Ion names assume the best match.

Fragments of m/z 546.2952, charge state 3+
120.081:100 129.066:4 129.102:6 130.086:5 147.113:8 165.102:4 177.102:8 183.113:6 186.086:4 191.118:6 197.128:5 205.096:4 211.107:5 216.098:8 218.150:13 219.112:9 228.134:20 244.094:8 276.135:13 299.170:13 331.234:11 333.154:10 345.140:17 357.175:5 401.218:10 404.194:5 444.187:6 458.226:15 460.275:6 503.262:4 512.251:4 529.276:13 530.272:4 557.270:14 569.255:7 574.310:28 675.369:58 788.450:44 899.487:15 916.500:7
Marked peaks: 147.113 is y1 | 218.150 is y2 | 331.234 is y3 | 460.275 is y4 | 675.369 is y6 | 788.450 is y7 | 916.500 is y8 | 228.134 is b2 | 299.170 is b3 | 129.102 is y1-H2O | 130.086 is y1-NH3 | 899.487 is y8-NH3 | 211.107 is b2-NH3 | 557.270 is b6-NH3 | 129.066 is internal-AG | 177.102 is internal-GF-CO | 186.086 is internal-NA | 191.118 is internal-AF-CO | 205.096 is internal-GF | 216.098 is internal-TN | 219.112 is internal-AF | 244.094 is internal-NE | 276.135 is internal-FQ | 333.154 is internal-NAF | 345.140 is internal-TNE | 357.175 is internal-NEL | 404.194 is internal-NAFA | 458.226 is internal-ITNE | 120.081 is F immonium
Peptide candidates: {"LNAFAGFQITNELAK": 0.99}
Modifications: none
Elemental formula: C75H117N19O22
Precursor mass error: +1.0 ppm
Intensity explained: 83%
Bonds covered: 9 of 14
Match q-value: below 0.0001
From protein: Ornithine carbamoyltransferase, mitochondrial (SMACR_02389, A0A8S8ZQK0)
Residues the ladder does not order: L1-N2, F4-F7, T10-N11

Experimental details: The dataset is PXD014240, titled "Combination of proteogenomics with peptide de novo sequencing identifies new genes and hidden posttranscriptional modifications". Sampled organism(s): Sordaria macrospora. Digested with trypsin.